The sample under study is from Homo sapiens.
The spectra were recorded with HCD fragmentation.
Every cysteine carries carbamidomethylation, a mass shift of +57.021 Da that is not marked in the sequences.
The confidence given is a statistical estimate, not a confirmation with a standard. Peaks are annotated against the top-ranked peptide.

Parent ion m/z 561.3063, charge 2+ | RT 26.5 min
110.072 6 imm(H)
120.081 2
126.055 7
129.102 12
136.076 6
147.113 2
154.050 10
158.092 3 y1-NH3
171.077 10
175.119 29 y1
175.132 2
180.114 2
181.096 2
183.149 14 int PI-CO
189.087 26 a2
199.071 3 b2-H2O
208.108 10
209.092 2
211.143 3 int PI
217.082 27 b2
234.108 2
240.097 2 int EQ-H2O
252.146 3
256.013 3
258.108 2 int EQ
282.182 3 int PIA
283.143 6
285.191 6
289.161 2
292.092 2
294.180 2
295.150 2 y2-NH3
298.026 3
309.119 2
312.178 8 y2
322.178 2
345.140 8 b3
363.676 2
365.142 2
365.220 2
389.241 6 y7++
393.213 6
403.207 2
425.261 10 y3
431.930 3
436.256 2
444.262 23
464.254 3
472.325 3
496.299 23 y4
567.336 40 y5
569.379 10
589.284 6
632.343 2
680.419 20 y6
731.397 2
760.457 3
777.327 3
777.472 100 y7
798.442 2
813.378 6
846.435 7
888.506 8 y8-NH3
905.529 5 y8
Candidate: SEQPIAALHR
Certainty: 0.99
PTMs: none | Calculated monoisotopic mass: 1120.5989 Da | Mass error: -0.8 ppm | Matched intensity: 65% | Protein's organism: Homo sapiens | Residues the ladder does not order: S1-E2